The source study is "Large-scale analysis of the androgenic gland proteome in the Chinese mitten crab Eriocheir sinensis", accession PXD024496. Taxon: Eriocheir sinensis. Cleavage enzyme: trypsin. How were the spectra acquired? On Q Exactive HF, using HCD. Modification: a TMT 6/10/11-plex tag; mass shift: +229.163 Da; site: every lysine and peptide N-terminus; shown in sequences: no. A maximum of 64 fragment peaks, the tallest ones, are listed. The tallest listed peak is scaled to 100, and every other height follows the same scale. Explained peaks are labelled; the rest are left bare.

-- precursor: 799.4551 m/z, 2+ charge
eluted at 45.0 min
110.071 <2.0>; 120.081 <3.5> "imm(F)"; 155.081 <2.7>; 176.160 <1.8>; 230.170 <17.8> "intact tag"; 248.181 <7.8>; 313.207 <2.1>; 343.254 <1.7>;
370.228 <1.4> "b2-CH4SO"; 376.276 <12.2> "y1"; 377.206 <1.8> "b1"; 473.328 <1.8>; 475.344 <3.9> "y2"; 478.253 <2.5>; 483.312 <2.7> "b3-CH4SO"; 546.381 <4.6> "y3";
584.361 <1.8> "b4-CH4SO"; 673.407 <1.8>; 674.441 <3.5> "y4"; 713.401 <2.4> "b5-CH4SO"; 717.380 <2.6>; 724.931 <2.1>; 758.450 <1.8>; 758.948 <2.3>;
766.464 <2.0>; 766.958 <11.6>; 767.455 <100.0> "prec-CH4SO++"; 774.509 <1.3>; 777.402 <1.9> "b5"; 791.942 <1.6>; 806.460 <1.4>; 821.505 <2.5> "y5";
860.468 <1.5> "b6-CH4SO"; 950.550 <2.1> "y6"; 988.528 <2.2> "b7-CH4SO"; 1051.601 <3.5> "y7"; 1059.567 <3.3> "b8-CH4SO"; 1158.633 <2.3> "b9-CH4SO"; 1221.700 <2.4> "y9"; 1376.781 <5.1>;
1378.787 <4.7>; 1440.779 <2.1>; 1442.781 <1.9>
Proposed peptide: M[+15.9949]GLTEFQAVK
Assignment confidence: high
Other candidates: none
Monoisotopic mass: 1596.8951 Da
Precursor mass error: +0.3 ppm
From protein: Arginine kinase (Q9NH48)
Position in protein: 331-340
Observed mass: 1596.896 Da